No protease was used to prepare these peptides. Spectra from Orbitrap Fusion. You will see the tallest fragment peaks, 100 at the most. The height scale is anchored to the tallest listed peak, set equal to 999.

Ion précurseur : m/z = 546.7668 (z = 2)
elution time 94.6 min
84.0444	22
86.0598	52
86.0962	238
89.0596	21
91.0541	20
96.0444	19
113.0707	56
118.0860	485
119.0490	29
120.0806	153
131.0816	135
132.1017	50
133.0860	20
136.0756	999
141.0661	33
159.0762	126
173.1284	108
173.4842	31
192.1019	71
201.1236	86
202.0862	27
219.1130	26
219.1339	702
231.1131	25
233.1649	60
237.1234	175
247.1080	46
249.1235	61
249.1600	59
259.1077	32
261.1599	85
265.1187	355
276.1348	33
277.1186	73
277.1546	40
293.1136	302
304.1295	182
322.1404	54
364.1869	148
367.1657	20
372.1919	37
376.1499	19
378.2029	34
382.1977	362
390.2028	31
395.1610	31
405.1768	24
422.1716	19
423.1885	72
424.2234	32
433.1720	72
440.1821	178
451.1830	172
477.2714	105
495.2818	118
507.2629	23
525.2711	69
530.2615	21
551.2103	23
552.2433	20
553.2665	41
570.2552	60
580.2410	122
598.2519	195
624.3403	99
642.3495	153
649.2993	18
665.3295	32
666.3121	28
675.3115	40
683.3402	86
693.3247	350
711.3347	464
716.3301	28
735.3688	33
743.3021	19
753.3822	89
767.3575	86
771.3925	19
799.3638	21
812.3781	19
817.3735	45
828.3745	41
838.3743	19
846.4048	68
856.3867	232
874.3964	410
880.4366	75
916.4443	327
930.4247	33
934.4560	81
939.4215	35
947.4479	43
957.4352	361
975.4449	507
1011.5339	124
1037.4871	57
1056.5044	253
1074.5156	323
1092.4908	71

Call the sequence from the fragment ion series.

The 2+ precursor at m/z 546.7668 corresponds to a neutral mass of 1091.519 Da.

The y series goes from the C-terminus, and its starting value is water plus a proton (19.018):
y1 118.0860: +99.0682 = V
y2 219.1339: +101.0479 = T
y3 382.1977: +163.0638 = Y
y4 495.2818: +113.0841 = L/I
y5 642.3495: +147.0677 = F
y6 771.3925: +129.0430 = E
y7 934.4560: +163.0635 = Y
Last y ion to MH+: 158.07 = a gap that fits A + S, or G + T (order open)

b series, N-terminal residue first, counted from a proton (1.007):
b2 159.0762: +158.0689 = a gap that fits A + S, or G + T (order open)
b3 322.1404: +163.0642 = Y
b4 451.1830: +129.0426 = E
b5 598.2519: +147.0689 = F
b6 711.3347: +113.0828 = L/I
b7 874.3964: +163.0617 = Y
b8 975.4449: +101.0485 = T
Step from the final b ion to the whole peptide (MH+ - H2O): 99.07 = V

Putting the steps together: <gap 158.0689>YEFLYTV. This is not a full sequence. Mass does not tell L from I, so L stands for either.

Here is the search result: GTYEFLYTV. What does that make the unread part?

158.0689 = GT (calculated 158.069)
Its calculated mass is 1091.518 Da, and the precursor gives 1091.519.

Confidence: firm, 99%
Interpreted peaks:
imm. E-H2O: 84.04
imm. L/I: 86.10
y1+: 118.09
imm. F: 120.08
a2+: 131.08
imm. Y: 136.08
b2-H2O+: 141.07
b2+: 159.08
y2-H2O+: 201.12
y2+: 219.13
internal FL-CO: 233.16
internal TY-CO: 237.12
internal TY-H2O: 247.11
internal EF-CO: 249.12
internal LY-CO: 249.16
internal EF-H2O: 259.11
internal FL: 261.16
internal TY: 265.12
internal EF: 277.12
internal LY: 277.15
internal YE: 293.11
b3-H2O+: 304.13
b3+: 322.14
y3-H2O+: 364.19
internal EFL-H2O: 372.19
internal LYT: 378.20
y3+: 382.20
internal EFL: 390.20
internal YEF-H2O: 422.17
a4+: 423.19
internal FLY: 424.22
b4-H2O+: 433.17
internal YEF: 440.18
b4+: 451.18
y4-H2O+: 477.27
y4+: 495.28
internal FLYT: 525.27
internal YEFL: 553.27
a5+: 570.26
b5-H2O+: 580.24
b5+: 598.25
y5-H2O+: 624.34
y5+: 642.35
a6+: 683.34
b6-H2O+: 693.32
b6+: 711.33
y6-H2O+: 753.38
y6+: 771.39
a7+: 846.40
b7-H2O+: 856.39
b7+: 874.40
y7-H2O+: 916.44
y7+: 934.46
a8+: 947.45
b8-H2O+: 957.44
b8+: 975.44